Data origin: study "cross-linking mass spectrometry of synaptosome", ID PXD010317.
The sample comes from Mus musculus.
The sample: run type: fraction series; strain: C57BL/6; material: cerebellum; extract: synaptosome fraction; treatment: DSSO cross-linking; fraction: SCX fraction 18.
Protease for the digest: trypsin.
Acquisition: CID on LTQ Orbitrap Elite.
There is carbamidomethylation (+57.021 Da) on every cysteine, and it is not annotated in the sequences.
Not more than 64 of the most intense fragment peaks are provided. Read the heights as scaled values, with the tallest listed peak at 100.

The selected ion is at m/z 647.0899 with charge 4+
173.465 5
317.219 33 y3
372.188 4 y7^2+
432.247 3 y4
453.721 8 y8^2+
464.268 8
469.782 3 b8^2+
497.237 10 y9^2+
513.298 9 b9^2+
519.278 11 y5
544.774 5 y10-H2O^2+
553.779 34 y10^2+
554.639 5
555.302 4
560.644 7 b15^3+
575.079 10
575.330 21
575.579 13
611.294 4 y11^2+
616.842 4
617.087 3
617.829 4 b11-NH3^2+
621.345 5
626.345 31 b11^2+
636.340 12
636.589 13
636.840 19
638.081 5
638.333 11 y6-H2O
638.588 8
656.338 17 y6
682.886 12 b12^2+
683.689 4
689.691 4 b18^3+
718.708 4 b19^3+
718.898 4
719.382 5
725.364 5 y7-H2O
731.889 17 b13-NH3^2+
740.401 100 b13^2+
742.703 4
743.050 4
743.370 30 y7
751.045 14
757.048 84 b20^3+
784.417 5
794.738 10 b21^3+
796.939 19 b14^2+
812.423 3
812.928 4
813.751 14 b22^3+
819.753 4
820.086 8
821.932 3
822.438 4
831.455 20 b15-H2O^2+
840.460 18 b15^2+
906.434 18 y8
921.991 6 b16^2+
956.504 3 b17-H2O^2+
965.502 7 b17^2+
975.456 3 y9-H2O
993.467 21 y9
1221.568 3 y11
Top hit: [Carbamyl]-RLLGLRGESPELDLSYSHSDLGK - medium, 75%
Neutral mass: 2584.330 Da